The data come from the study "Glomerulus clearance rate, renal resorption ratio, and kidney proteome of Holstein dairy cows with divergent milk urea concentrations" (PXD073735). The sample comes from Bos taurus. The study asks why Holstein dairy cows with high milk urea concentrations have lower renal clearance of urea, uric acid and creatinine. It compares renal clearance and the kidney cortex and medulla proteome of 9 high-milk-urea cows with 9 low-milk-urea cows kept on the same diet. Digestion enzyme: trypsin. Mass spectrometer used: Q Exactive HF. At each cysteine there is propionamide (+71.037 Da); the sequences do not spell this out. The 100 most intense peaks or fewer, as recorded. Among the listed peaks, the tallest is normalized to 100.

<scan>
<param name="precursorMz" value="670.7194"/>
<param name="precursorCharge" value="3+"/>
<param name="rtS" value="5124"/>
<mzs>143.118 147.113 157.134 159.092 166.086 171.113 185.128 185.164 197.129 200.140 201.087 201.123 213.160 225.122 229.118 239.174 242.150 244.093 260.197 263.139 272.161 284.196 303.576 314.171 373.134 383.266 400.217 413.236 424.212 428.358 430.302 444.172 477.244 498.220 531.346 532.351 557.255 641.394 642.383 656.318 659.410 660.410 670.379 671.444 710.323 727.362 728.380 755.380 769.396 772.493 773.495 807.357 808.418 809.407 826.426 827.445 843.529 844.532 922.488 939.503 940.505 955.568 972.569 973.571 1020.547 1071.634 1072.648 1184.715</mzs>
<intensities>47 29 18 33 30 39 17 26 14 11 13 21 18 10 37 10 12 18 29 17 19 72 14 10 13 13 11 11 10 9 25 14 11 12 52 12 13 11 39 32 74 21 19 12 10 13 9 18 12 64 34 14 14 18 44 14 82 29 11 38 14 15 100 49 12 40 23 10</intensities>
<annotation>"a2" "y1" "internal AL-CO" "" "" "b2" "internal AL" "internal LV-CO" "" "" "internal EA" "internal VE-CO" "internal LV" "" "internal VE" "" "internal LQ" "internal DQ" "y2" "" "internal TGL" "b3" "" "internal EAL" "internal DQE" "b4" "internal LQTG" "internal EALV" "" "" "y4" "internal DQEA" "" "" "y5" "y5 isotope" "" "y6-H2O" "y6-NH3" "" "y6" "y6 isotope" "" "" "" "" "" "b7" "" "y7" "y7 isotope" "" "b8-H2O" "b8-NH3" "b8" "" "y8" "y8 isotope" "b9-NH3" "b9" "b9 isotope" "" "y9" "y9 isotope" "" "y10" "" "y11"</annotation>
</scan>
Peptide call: GLLVDQEALVEALQTGLIK
Confidence: confident
Mods: none
Elemental formula: C90H156N22O29
Monoisotopic mass: 2009.1409 Da
Error: -2.2 ppm
Intensity explained: 77%
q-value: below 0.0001
Taxon: Bos taurus
Neutral mass: 2009.136 Da
Order not shown by the fragments: G1-L2, D5-E7, G16-L17